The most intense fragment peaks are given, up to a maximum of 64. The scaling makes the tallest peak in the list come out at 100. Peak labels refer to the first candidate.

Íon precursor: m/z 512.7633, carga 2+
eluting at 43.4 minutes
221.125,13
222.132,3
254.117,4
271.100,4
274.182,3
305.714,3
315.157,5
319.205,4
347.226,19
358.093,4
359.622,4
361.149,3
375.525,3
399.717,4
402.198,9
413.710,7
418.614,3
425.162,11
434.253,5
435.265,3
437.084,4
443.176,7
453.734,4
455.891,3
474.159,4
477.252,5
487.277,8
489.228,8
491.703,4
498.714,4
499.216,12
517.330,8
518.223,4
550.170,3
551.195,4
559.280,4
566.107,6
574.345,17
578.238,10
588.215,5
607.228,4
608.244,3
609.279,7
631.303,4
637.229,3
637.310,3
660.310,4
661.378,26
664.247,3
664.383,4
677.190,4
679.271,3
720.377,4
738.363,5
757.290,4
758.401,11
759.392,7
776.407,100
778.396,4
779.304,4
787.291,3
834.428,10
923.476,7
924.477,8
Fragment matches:
ion	m/z
y3	347.226
y5	517.330
y6	574.345
y7	661.378
y8	776.407
y9	923.476
y8-H2O	758.401
a2	221.125
y9 iso1	924.477
Best match: TFDSGGISIK
Estimated probability: 99%
Alternatives: nothing close
Modified residues: none; Monoisotopic mass: 1023.5237 Da; Backbone bonds with an ion: 6 of 9; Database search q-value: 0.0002; Cleavage: one end was not made by the enzyme

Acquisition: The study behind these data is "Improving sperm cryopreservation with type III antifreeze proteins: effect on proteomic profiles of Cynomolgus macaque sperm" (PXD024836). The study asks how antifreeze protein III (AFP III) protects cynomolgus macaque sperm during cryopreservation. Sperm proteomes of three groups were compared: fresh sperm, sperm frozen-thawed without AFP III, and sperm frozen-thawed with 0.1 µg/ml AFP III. The sample: organism: Macaca fascicularis; material: sperm. The peptides come from proteins digested with trypsin. Instrument: timsTOF Pro.